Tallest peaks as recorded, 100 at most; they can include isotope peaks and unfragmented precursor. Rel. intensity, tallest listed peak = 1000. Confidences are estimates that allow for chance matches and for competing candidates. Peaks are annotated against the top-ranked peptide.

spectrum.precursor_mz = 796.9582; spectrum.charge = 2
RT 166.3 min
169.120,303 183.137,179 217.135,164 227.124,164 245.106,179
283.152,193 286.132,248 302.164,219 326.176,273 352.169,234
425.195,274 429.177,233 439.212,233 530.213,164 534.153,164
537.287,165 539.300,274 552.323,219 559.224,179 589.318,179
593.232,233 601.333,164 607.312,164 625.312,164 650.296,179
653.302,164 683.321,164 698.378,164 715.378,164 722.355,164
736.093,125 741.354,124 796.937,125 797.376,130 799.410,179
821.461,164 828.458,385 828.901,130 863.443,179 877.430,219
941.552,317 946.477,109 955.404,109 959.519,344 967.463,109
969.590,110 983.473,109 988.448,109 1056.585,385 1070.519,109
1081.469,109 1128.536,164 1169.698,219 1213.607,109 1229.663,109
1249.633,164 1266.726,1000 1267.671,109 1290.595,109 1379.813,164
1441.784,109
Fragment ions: y5 at 601.333, y6 +N at 715.378, y7 +L at 828.458, y8 +L at 941.552, y9 +D at 1056.585, y11 +PI at 1266.726, y12 +L at 1379.813
Peptide: VNLPIDLLNQNLAR (tentative, 50%); or VNIPIDLLNQNLAR (tentative, 50%)
Mass alone cannot separate the I and L versions.

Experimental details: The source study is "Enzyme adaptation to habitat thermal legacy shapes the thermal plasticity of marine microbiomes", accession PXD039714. Conditions of this sample: organism: marine sediment microbial community; material: marine sediment proteome. Proteins were digested with trypsin. Acquired on TripleTOF 5600.